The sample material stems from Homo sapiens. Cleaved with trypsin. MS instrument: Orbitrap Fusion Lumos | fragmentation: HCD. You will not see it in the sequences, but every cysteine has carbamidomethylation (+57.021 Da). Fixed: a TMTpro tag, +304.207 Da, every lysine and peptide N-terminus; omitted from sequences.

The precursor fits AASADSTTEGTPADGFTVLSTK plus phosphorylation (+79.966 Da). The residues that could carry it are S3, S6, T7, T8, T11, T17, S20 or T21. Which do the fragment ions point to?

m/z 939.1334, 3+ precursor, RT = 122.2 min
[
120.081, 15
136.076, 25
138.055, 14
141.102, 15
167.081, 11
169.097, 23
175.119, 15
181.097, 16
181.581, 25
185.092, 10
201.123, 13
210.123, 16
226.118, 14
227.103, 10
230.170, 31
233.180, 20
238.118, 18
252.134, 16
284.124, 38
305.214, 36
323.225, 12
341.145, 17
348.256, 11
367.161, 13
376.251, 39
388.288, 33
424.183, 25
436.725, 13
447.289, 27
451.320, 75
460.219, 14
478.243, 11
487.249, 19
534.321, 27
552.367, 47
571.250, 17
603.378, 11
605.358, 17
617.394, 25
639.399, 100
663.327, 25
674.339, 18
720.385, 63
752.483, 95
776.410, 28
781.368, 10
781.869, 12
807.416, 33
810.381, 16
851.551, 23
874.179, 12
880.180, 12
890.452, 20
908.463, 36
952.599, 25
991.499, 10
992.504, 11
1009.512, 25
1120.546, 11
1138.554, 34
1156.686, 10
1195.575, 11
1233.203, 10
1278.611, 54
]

T11 accounts for b8 at 1009.512, b9 at 1138.554 and b10 at 1195.575, which T8 cannot do. b7 at 908.463, b8 at 1009.512 and b9 at 1138.554 will fit T11 but will not fit T7. A modification at T11 accounts for b6 at 807.416, b7 at 908.463 and b9 at 1138.554, whereas one at S6 does not. The site is T11, and the peptide is written AASADSTTEGT(+79.97)PADGFTVLSTK.

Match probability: 0.99
Assignments: 639.399: y3, 752.483: y4, 451.320: y1, 720.385: b5, 1278.611: b11-H3PO4, 552.367: y2, 376.251: b1, 284.124: internal PAD, 305.214: tag ion, 908.463: b7, 1138.554: b9, 807.416: b6, 447.289: b2, 534.321: b3, 952.599: y6, 1009.512: b8, 169.097: internal PA, 851.551: y5, 890.452: b7-H2O, 341.145: internal PADG, 605.358: b4, 120.081: F immonium, 141.102: internal PA-CO, 201.123: internal TV, 992.504: b8-H2O isotope, 1195.575: b10, 348.256: a1, 1120.546: b9-H2O, 991.499: b8-H2O, 1156.686: y8